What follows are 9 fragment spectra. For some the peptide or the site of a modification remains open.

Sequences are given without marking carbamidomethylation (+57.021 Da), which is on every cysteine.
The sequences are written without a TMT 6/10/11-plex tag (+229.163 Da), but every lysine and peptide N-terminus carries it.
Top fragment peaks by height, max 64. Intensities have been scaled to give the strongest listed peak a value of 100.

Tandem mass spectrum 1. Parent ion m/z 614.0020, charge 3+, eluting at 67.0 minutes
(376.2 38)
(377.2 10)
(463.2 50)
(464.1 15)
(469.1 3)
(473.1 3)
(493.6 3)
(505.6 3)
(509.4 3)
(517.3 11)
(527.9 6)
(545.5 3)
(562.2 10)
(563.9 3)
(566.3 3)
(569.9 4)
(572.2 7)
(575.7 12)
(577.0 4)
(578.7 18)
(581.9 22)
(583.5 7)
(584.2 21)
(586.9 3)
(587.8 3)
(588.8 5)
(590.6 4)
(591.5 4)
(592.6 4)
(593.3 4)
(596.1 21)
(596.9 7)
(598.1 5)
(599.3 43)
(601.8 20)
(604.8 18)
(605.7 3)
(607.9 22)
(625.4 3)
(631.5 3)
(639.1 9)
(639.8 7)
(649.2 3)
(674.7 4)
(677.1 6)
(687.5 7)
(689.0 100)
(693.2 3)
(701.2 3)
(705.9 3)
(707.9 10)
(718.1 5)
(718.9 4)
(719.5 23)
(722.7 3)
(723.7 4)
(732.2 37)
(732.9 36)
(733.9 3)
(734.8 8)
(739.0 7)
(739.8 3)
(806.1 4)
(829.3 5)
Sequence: not identified

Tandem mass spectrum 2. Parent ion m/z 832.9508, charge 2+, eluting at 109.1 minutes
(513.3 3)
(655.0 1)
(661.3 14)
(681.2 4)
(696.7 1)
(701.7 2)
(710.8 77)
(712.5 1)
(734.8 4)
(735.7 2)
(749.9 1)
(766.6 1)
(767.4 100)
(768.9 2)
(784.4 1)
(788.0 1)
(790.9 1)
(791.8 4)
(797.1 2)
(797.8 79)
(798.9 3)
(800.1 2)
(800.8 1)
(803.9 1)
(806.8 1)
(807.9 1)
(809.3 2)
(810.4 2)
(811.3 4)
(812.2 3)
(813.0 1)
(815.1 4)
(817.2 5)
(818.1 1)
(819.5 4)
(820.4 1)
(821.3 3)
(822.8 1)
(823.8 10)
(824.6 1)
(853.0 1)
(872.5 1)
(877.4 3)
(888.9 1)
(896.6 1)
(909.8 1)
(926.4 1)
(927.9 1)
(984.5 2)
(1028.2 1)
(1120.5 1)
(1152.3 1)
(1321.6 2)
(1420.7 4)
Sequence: GPEPAPVGEEEVLL
Match confidence: 0.85
Runners-up: anything else (0.15)
Chemical formula: C72[13C]4H122N15[15N]O25
Calculated monoisotopic mass: 1663.8872 Da
Error: -0.1 ppm
Backbone bonds with an ion: 5 of 13
Peak identities: b11++ (661.3) | p-H2O++ (823.8) | b5 (681.2) | b12 (1420.7) | b3 (513.3) | b7 (877.4) | y9 (984.5)

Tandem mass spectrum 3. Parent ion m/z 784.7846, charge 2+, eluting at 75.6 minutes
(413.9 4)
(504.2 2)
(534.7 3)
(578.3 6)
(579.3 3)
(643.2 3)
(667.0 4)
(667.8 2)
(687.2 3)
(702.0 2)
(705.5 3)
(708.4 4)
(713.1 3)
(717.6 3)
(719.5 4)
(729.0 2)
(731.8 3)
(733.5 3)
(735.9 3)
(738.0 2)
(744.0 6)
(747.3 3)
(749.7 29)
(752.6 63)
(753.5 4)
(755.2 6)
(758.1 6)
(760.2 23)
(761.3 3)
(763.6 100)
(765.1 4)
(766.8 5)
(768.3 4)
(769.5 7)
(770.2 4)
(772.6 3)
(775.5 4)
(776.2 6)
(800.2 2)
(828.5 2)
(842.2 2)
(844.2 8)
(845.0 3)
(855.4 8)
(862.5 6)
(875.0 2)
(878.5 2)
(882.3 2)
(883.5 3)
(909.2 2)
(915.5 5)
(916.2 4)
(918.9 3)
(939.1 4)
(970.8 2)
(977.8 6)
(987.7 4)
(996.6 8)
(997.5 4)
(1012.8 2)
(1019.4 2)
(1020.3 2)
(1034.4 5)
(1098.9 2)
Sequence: unassigned

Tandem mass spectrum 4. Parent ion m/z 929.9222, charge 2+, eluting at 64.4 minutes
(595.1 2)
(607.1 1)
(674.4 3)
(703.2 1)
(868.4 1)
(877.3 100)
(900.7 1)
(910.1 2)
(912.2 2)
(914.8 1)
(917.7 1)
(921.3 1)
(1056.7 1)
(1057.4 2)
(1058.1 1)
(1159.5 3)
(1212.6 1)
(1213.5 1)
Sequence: none found

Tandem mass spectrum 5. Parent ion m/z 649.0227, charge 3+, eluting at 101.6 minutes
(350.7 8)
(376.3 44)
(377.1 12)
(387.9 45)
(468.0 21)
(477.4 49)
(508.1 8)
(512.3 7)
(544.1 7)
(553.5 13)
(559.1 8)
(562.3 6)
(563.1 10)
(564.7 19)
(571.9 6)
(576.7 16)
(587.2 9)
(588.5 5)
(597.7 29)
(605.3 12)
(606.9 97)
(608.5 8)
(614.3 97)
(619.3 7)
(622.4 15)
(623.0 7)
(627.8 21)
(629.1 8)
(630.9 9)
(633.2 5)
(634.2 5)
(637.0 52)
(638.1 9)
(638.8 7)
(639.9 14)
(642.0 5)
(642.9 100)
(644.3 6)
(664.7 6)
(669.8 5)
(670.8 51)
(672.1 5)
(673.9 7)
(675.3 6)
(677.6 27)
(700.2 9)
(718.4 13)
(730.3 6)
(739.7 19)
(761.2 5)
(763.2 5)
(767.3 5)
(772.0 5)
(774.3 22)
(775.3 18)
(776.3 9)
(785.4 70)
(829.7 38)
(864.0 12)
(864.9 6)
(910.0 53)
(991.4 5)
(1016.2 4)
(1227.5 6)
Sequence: DDPEVDDLVLQTK
Match confidence: 0.90
Runners-up: n/a
Chemical formula: C79[13C]8H143N17[15N]2O30
Calculated monoisotopic mass: 1944.0457 Da
Error: +0.3 ppm
Backbone bonds with an ion: 6 of 12
Peak identities: p-H2O+++ (642.9) | b9++ (614.3) | b5 or b12++ (785.4) | b10++ (670.8) | y2 (477.4) | y1 (376.3) | b8++ (564.7) | y4 (718.4) | y3 or b9-H2O++ (605.3) | y1 M+1 (377.1) | y3-H2O (587.2) | b7++ (508.1) | b9 (1227.5) | y8-H2O++ (571.9) | b5-H2O (767.3)

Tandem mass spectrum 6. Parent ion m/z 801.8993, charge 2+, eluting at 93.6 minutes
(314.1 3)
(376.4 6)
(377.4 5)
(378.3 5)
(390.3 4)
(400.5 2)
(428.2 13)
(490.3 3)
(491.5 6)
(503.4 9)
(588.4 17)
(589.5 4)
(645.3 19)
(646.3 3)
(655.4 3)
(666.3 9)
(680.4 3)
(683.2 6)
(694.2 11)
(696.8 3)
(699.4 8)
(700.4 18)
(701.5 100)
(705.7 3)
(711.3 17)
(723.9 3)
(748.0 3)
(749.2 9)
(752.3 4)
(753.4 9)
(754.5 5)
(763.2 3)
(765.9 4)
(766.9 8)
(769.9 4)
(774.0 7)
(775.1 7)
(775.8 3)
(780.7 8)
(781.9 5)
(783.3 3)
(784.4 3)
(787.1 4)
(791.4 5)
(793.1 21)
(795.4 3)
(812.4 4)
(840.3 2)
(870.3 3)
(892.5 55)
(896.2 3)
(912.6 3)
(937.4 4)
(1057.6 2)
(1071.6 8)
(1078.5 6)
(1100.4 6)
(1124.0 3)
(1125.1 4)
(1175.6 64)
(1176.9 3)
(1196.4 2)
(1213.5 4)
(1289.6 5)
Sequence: unidentified

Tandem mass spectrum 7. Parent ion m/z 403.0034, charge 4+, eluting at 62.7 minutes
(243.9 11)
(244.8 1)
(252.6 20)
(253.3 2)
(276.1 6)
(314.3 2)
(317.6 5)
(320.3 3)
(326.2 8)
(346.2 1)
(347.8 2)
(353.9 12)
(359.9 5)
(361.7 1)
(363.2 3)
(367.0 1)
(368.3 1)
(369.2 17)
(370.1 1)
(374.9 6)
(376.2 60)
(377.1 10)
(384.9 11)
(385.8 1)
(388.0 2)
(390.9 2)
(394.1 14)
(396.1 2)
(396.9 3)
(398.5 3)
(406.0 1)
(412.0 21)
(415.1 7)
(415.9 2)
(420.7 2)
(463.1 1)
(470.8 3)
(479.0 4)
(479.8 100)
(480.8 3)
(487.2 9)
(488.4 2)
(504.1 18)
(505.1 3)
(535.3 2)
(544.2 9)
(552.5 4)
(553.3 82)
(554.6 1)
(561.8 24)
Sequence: FEEKIQK
Match confidence: 0.40
Runners-up: anything else (0.60)
Peak identities: b5++ (553.3) | y1 (376.2) | y2++ (252.6) | y2 (504.1) | y2-NH3 (487.2) | y2 M+1 (505.1) | y2-NH3 M+1 (488.4)

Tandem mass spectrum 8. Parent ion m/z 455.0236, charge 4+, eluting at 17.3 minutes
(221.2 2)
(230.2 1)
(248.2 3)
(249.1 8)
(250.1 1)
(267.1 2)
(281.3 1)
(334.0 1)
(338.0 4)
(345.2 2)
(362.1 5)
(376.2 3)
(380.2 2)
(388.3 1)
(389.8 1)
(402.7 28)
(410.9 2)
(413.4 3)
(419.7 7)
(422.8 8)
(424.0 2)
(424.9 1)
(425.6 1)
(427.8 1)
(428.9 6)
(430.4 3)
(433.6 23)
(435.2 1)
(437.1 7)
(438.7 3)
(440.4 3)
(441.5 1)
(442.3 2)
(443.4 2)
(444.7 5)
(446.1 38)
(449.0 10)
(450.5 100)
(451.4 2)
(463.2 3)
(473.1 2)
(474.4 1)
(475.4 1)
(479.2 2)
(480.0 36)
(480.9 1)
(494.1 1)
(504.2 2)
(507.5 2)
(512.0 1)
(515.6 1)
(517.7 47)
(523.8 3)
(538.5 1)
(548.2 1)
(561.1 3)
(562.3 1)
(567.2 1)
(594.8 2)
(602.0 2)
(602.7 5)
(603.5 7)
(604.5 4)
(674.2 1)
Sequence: unassigned

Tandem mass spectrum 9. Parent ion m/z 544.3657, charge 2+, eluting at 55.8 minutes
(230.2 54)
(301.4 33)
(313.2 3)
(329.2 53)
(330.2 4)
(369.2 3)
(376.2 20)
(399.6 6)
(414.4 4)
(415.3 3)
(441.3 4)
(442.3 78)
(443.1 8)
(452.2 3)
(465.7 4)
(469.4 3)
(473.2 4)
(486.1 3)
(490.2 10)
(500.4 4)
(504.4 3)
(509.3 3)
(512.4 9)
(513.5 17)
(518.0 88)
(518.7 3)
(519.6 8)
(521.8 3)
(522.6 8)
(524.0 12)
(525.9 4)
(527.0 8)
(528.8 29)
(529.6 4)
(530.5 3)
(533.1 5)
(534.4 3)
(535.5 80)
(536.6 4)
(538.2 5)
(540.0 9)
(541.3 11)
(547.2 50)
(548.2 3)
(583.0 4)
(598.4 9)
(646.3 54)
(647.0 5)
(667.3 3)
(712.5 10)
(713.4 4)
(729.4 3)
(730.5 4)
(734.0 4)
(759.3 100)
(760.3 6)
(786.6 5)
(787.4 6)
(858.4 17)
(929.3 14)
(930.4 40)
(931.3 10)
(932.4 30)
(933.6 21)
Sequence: unassigned

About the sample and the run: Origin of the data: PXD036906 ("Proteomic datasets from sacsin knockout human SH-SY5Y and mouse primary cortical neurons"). organism=Mus musculus. Lysates acetone precipitated, reduced, alkylated, trypsin digested, TMT labelled and mixed, high pH reversed-phase fractionated into 24 concatenated fractions; nanoLC C18 on Orbitrap Fusion Lumos in SPS-MS3 mode. The digest was prepared with trypsin. Fragmentation technique: CID. Fragment m/z values are accurate only to about 0.5.